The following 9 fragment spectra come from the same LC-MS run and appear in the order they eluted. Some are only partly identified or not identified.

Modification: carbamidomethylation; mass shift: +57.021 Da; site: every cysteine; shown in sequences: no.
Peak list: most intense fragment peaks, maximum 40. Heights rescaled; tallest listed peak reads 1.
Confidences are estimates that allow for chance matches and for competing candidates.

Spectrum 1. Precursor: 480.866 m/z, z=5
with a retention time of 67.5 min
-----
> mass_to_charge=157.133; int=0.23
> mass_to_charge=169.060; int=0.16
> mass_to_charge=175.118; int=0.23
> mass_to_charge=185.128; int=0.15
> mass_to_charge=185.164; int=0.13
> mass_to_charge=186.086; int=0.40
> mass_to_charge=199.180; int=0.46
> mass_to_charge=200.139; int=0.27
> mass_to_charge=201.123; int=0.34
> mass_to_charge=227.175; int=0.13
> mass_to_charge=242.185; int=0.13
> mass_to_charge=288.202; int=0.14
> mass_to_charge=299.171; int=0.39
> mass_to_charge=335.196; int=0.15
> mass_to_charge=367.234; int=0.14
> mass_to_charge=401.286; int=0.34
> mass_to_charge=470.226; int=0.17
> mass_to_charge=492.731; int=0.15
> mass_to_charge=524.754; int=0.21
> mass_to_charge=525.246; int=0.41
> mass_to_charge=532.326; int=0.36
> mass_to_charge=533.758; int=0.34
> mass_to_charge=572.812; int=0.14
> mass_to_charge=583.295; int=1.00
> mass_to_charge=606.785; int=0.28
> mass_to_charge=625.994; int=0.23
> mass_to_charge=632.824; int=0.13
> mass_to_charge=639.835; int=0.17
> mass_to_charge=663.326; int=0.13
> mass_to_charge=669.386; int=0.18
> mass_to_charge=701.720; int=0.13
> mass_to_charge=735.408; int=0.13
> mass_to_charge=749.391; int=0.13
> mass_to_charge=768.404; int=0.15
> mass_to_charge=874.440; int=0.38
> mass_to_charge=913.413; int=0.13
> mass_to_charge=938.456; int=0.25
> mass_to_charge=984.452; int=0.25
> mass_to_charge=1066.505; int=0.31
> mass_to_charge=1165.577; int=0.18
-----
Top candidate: IANLLKPDKEIVQD(-h2o)GDHMIIR (0.45) or IANLLKPDKEIVQDGD(-h2o)HMIIR (0.40)
The doubt is over which residue is modified.
Annotated peaks, assuming the first: {"a2": 157.133, "y1": 175.118, "b2": 185.128, "internal-AN": 186.086, "internal-LL-CO": 199.180, "internal-LL": 227.175, "internal-LK": 242.185, "y2": 288.202, "b3": 299.171, "y5++": 335.196, "b7-NH3++": 367.234, "y3": 401.286, "internal-PDKE": 470.226, "y9-H2O++": 524.754, "y9-NH3++": 525.246, "y4": 532.326, "y9++": 533.758, "y10++": 583.295, "y16+++": 625.994, "y11++": 639.835, "y5": 669.386, "y13++": 768.404, "y15++": 874.440, "y8": 938.456, "y9": 1066.505, "y10": 1165.577}

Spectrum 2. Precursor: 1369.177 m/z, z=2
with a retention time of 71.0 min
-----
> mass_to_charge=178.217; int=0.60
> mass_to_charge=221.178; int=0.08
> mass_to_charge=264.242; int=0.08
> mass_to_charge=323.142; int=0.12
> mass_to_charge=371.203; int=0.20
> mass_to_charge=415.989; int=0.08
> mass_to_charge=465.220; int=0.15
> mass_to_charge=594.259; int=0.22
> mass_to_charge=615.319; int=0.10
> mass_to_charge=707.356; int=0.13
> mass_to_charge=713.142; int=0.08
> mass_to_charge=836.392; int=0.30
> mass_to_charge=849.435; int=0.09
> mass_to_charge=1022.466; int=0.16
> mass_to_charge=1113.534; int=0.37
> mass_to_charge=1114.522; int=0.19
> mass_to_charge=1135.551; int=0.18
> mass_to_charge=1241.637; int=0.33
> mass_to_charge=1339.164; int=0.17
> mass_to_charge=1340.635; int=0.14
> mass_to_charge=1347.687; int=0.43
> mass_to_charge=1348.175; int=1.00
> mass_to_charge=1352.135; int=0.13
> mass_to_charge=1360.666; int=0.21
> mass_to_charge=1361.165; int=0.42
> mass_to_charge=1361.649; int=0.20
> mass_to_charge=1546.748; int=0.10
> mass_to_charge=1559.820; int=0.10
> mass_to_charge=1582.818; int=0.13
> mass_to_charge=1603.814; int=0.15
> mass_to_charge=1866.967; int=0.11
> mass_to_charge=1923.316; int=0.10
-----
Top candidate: GHQAAEIEWLGFRKPSQ(deam)ADMLHSK (0.70) or GHQAAEIEWLGFRKPSQADMLHSK selected as M+1 (0.20)
A deamidated peptide is hard to tell from a heavier isotope of the unmodified one.
Annotated peaks, assuming the first: {"b3": 323.142, "y3": 371.203, "b5": 465.220, "b6": 594.259, "y5": 615.319, "b7": 707.356, "b8": 836.392, "y15-H2O++": 849.435, "b9": 1022.466, "y10": 1114.522, "b10": 1135.551, "precursor-NH3++": 1360.666, "precursor-NH3++ iso1": 1361.165}

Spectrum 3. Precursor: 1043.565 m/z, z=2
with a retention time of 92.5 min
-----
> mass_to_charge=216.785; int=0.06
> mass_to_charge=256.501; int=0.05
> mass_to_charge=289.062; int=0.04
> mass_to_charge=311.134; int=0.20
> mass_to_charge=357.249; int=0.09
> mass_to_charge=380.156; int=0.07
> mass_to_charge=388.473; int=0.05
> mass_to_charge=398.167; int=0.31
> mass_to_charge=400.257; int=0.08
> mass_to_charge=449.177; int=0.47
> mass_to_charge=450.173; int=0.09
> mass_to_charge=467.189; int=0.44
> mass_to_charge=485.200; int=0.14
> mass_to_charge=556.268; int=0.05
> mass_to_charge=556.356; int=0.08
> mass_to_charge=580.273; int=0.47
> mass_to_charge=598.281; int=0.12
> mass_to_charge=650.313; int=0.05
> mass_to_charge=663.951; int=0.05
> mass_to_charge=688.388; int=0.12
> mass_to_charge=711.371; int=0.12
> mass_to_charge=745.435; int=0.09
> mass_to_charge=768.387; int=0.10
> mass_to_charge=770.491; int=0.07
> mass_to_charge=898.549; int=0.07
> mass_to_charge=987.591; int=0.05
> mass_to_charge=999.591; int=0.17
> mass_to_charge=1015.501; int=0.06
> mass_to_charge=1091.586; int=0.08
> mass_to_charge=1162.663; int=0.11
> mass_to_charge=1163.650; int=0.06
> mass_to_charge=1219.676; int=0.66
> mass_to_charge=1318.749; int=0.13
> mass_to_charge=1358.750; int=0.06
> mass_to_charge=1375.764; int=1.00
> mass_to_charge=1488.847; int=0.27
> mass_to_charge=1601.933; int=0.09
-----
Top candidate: VN(-nh3)NSSLIGVGYTQTLRPGVK (0.35) or VNN(-nh3)SSLIGVGYTQTLRPGVK (0.35)
The doubt is over which residue is modified.
Annotated peaks, assuming the first: {"b3": 311.134, "b4-H2O": 380.156, "b4": 398.167, "y4": 400.257, "b5-H2O": 467.189, "b5": 485.200, "y5": 556.356, "b6-H2O": 580.273, "b6": 598.281, "y13++": 688.388, "b7": 711.371, "b8": 768.387, "y7": 770.491, "y8": 898.549, "y9": 999.591, "y10": 1162.663, "y11": 1219.676, "y12": 1318.749, "y13-NH3": 1358.750, "y13": 1375.764, "y14": 1488.847, "y15": 1601.933}

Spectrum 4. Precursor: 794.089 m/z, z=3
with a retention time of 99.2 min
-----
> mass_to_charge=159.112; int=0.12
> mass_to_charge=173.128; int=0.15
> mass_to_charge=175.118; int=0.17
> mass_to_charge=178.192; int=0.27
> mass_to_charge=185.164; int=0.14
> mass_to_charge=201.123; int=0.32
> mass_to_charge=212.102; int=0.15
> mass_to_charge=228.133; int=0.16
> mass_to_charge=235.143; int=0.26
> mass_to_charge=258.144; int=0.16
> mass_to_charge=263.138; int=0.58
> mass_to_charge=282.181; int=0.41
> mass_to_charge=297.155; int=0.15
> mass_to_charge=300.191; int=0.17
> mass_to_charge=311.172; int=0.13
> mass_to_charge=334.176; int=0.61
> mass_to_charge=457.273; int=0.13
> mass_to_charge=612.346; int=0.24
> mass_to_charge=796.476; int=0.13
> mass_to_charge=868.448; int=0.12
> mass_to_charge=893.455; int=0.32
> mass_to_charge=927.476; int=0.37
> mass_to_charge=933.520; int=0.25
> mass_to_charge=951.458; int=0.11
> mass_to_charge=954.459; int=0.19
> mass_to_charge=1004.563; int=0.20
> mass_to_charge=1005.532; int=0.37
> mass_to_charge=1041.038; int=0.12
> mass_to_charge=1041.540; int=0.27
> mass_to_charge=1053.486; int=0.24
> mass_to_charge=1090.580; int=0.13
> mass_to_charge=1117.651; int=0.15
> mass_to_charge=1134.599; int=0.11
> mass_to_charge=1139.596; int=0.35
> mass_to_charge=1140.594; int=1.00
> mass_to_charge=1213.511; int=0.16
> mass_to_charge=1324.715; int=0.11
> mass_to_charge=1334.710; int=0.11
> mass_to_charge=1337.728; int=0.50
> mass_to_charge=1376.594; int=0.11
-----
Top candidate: ISVAGVTS(fo)SNVGYLAHAIHQVTK (0.15) or ISVAGVTSS(fo)NVGYLAHAIHQVTK (0.15) or ISVAGVT(fo)SSNVGYLAHAIHQVTK (0.05)
The doubt is over which residue is modified.
Annotated peaks, assuming the first: {"a2": 173.128, "b2": 201.123, "internal-VAG": 228.133, "internal-SVA": 258.144, "b3-H2O": 282.181, "b3": 300.191, "internal-GYL": 334.176, "y4-H2O": 457.273, "y5": 612.346, "y7": 796.476, "y16-NH3++": 868.448, "y17++": 927.476, "y8": 933.520, "y9": 1004.563, "y19++": 1005.532, "y20++": 1041.038, "y20++ iso1": 1041.540, "y21++": 1090.580, "y10": 1117.651, "y12": 1337.728}

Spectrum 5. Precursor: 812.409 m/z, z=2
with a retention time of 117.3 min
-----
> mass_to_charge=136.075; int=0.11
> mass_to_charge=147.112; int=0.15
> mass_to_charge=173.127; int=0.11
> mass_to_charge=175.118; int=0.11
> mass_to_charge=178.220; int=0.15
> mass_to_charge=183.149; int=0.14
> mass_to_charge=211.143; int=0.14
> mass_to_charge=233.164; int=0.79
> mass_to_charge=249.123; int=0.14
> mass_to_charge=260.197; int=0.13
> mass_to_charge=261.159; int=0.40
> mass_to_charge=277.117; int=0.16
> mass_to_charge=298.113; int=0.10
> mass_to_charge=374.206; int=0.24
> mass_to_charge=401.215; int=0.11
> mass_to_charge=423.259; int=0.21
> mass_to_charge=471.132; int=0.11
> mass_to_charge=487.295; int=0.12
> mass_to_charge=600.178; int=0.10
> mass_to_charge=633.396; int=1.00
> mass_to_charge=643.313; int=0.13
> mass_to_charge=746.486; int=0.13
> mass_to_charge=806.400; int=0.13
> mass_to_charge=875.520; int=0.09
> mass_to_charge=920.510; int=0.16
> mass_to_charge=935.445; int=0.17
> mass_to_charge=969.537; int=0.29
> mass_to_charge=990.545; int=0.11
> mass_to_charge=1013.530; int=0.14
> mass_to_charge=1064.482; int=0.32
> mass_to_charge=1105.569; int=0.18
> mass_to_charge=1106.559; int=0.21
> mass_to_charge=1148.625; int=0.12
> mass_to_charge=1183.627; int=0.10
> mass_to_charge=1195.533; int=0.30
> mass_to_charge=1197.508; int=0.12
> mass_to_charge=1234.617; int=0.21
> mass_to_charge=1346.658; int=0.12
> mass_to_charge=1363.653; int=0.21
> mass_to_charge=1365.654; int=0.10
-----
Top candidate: LFQ(deam)EDDEIPLYLK (0.99)
Annotated peaks: {"Y immonium": 136.075, "y1": 147.112, "internal-IP-CO": 183.149, "internal-IP": 211.143, "a2": 233.164, "internal-FQ(deam)-CO": 249.123, "y2": 260.197, "b2": 261.159, "internal-FQ(deam)": 277.117, "internal-PLY": 374.206, "y3": 423.259, "y5": 633.396, "y6": 746.486, "y7": 875.520, "y8": 990.545, "y9": 1105.569, "y10": 1234.617, "y11": 1363.653}

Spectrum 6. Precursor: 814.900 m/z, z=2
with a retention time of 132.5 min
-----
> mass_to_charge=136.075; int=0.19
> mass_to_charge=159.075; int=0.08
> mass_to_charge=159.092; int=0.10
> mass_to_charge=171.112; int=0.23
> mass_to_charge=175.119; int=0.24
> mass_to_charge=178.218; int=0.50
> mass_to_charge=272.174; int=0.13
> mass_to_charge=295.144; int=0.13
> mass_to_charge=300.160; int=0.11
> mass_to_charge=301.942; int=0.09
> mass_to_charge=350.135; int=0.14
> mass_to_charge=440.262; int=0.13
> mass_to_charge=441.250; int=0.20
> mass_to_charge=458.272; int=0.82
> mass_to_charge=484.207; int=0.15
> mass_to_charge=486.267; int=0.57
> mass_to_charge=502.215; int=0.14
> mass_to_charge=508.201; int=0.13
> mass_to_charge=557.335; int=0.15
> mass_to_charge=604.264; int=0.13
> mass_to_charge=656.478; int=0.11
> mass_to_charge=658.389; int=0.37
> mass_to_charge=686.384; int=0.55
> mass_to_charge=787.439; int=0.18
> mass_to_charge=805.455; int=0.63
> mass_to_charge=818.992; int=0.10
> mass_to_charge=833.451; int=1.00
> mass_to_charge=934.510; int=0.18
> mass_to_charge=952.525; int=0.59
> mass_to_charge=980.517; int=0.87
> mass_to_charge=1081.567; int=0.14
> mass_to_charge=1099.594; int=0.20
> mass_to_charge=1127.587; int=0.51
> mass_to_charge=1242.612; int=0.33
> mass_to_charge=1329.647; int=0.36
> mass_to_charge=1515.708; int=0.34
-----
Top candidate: IGESDFFFT(fo)VPVSR (0.75) or IGESDFFFTVPVS(fo)R (0.05)
The doubt is over which residue is modified.
Annotated peaks, assuming the first: {"b2": 171.112, "y1": 175.119, "internal-FF": 295.144, "internal-SDF": 350.135, "y4-H2O": 440.262, "y4": 458.272, "b5-H2O": 484.207, "b5": 502.215, "y5": 557.335, "y6": 686.384, "y7": 833.451, "y8": 980.517, "y9": 1127.587, "y10": 1242.612, "y11": 1329.647, "y13": 1515.708}

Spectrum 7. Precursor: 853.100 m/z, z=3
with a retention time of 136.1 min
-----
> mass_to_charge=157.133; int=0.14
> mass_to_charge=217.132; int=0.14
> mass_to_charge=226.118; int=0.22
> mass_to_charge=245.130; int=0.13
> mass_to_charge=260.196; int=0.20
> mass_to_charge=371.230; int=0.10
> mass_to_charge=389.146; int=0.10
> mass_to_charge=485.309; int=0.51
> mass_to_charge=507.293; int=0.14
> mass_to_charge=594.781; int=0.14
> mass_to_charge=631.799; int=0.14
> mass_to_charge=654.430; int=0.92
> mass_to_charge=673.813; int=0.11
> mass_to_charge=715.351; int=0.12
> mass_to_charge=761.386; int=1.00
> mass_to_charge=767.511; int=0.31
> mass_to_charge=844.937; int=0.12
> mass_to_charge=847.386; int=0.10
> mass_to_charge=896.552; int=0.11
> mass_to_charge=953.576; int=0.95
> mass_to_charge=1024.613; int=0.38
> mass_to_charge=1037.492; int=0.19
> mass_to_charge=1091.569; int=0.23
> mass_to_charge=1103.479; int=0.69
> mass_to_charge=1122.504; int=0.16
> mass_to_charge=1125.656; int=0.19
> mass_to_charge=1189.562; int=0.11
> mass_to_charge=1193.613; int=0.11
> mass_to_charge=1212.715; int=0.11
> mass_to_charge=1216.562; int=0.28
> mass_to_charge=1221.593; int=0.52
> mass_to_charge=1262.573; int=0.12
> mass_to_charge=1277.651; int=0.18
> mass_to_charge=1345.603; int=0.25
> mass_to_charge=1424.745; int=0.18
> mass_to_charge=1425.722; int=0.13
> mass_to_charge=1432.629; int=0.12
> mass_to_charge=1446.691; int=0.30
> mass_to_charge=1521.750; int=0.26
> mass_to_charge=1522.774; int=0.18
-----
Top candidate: TFSHELSD(-h2o)FGLESTAGEIPVVAIR (0.25) or TFSHELS(-h2o)DFGLESTAGEIPVVAIR (0.10)
The doubt is over which residue is modified.
Annotated peaks, assuming the first: {"internal-SD(-h2o)FG": 389.146, "y6": 654.430, "y7": 767.511, "y8": 896.552, "y9": 953.576, "y10": 1024.613, "b10": 1103.479, "y11": 1125.656, "b11": 1216.562, "b12": 1345.603, "b13": 1432.629}

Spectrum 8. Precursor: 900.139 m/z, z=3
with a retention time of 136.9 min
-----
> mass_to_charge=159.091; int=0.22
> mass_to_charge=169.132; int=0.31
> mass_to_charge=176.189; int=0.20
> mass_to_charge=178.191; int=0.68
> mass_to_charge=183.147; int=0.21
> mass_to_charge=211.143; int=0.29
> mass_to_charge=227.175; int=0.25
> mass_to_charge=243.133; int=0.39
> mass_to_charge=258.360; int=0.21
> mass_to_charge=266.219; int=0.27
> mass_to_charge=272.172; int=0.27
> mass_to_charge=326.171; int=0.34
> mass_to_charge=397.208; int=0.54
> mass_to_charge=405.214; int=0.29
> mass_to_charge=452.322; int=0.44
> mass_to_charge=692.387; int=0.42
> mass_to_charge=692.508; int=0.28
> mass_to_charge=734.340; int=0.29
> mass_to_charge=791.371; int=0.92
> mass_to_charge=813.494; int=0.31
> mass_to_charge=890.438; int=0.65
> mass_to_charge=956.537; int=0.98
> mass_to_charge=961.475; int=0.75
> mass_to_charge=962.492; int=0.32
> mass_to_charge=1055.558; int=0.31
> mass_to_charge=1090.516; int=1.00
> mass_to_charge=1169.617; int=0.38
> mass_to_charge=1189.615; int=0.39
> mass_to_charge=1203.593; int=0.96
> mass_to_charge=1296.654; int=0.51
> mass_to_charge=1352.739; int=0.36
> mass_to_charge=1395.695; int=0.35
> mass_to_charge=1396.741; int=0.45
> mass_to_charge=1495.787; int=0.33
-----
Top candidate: KPLLPYTPGSDVAGVIEAVGD(-h2o)NASAFK (0.30) or KPLLPYTPGSDVAGVIEAVGDNAS(-h2o)AFK (0.05)
The doubt is over which residue is modified.
Annotated peaks, assuming the first: {"internal-PL-CO": 183.147, "internal-PL": 211.143, "internal-LL": 227.175, "internal-IE": 243.133, "b4": 452.322, "y7": 734.340, "y8": 791.371, "b7": 813.494, "y9": 890.438, "y10": 961.475, "y11": 1090.516, "b11": 1169.617, "y12": 1203.593, "b14": 1396.741, "b15": 1495.787}

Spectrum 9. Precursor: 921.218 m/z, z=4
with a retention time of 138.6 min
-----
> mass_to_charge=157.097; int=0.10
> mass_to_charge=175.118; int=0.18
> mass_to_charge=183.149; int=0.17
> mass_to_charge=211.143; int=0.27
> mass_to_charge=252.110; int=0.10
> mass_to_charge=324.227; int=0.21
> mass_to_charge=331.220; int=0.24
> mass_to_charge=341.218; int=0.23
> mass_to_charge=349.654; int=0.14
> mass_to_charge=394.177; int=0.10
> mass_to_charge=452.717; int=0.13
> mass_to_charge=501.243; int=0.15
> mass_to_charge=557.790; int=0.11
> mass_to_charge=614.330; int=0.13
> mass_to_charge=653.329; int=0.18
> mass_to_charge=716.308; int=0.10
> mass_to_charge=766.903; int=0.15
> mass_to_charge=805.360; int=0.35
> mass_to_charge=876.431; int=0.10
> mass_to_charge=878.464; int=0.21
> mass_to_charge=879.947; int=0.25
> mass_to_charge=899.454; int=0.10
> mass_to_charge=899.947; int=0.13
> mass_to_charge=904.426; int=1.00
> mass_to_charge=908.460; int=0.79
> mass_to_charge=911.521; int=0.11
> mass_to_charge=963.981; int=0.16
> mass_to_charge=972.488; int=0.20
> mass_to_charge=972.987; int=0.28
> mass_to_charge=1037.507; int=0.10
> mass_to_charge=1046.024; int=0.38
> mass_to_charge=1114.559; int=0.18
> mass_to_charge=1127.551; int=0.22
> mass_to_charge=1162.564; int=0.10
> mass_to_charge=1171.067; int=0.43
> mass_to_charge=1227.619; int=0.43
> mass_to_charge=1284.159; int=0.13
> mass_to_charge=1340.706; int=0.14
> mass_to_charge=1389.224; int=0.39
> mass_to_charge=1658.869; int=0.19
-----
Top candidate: HNPGGPSSAVPLLLSYFQGPEAGPVHLFTTYDRR selected as M+1 (0.90)
Annotated peaks: {"y1": 175.118, "internal-PL-CO": 183.149, "internal-PL": 211.143, "b2": 252.110, "internal-PLL": 324.227, "y2": 331.220, "b9-H2O++": 394.177, "b10++": 452.717, "b11++": 501.243, "b12++": 557.790, "b13++": 614.330, "b8-H2O": 716.308, "y13++": 766.903, "b9": 805.360, "a10": 876.431, "y15++": 879.947, "y16-H2O++": 899.454, "y16-NH3++": 899.947, "b10": 904.426, "y16++": 908.460, "y17-NH3++": 963.981, "y17++": 972.488, "y17++ iso1": 972.987, "y18-NH3++": 1037.507, "y18++": 1046.024, "b12": 1114.559, "y19++": 1127.551, "y20-NH3++": 1162.564, "y20++": 1171.067, "y21++": 1227.619, "y22++": 1284.159, "b14": 1340.706, "y24++": 1389.224}

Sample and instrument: Sample: Homo sapiens. Recorded for this sample: material: retinal pigment epithelium, organelle-enriched fraction; clinical group: early AMD (Minnesota Grading System stage 2). The proteins had been digested by trypsin. Instrument of acquisition: Orbitrap Fusion Lumos.